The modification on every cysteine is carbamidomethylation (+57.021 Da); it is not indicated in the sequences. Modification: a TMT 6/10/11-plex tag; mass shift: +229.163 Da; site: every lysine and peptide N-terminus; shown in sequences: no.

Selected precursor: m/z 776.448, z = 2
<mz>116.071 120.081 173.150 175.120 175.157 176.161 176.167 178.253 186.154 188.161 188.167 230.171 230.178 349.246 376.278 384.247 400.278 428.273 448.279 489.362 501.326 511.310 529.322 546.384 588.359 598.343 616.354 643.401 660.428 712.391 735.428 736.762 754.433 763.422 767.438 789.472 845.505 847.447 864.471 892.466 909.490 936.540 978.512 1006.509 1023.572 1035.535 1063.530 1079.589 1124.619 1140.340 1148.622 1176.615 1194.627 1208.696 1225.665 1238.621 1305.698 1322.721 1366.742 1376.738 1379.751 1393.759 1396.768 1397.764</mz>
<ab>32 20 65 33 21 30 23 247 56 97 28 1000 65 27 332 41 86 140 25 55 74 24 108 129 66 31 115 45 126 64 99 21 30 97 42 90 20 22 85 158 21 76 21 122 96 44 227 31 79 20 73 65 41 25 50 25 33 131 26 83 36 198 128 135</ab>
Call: PTTSFENGIK (99%)
Chemical formula: C64[13C]8H116N14[15N]2O21
Calculated monoisotopic mass: 1550.8710 Da
Intensity explained: 67%
Cleavages seen: 9 of 9
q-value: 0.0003
Organism: Desulfitobacterium hafniense
Measured neutral mass: 1550.881 Da
Annotated peaks:
376.28,y1
489.36,y2
546.38,y3
660.43,y4
789.47,y5
936.54,y6
1023.57,y7
1124.62,y8
1225.67,y9
428.27,b2
529.32,b3
616.35,b4
763.42,b5
892.47,b6
1006.51,b7
1063.53,b8
1176.62,b9
643.40,y4-NH3
511.31,b3-H2O
598.34,b4-H2O
400.28,a2
501.33,a3
588.36,a4
735.43,a5
864.47,a6
978.51,a7
1035.54,a8
1148.62,a9
767.44,precursor-H2O++
120.08,Imm-F
230.17,cleaved tag

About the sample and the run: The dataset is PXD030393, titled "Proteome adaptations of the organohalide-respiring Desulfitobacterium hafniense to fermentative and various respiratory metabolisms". Sample organism: Desulfitobacterium hafniense DCB-2. Sample details: strain: DCB-2; material: cells; extract: OFF-Gel peptide fraction; fraction: 07. Digest: trypsin. MS instrument: Orbitrap Fusion Lumos | fragmentation: HCD.